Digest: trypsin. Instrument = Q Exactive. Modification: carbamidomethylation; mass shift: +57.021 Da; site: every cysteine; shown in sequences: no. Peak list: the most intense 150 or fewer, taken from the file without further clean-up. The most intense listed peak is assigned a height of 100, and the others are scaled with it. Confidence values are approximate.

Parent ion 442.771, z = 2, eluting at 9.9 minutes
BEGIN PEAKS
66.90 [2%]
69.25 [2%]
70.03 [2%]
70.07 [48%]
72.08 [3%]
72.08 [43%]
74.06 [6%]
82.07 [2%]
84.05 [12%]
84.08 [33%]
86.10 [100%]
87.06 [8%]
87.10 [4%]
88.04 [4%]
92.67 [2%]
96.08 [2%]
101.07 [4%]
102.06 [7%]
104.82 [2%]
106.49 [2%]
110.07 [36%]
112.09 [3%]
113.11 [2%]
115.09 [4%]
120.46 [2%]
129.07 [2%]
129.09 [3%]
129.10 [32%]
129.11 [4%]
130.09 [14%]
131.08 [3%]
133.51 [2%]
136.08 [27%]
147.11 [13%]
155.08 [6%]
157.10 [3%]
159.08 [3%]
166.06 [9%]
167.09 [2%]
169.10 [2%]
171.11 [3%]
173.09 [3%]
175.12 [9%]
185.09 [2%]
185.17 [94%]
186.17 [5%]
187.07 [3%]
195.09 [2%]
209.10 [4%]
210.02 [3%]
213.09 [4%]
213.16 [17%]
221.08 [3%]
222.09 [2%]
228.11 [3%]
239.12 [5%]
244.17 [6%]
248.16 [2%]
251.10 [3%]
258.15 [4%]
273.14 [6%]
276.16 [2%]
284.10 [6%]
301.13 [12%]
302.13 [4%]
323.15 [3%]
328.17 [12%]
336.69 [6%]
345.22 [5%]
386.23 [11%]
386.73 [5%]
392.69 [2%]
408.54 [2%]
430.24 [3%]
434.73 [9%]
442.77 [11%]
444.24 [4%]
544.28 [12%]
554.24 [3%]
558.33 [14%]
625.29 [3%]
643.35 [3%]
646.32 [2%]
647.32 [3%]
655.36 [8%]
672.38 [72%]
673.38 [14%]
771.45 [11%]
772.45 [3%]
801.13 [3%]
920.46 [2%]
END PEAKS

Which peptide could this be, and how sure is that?
- LVNGRPTK [0.99]

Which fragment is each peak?
Imm-P at 70.07, Imm-V at 72.08, Imm-T at 74.06, Imm-K-NH3 at 84.08, Imm-L/I at 86.10, Imm-N at 87.06, Imm-L/I 13C at 87.10, Imm-R-NH3 at 112.09, y1-H2O at 129.10, Imm-R at 129.11, y1-NH3 at 130.09, y1 at 147.11, a2 at 185.17, a2 13C at 186.17, b2 at 213.16, y2 at 248.16, int. NGR at 328.17, y6++ at 336.69, y3 at 345.22, y7++ at 386.23, y7++ 13C at 386.73, precursor++ at 442.77, y5 at 558.33, y6-NH3 at 655.36, y6 at 672.38, y6 13C at 673.38, y7 at 771.45, y7 13C at 772.45

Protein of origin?
Uncharacterized protein (FUG_LOCUS343162, A0A2H3HU43, Gibberella zeae), residues 52 to 59.

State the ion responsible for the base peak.
The signal at m/z 86.10 is annotated Imm-L/I: the immonium ion of leucine or isoleucine.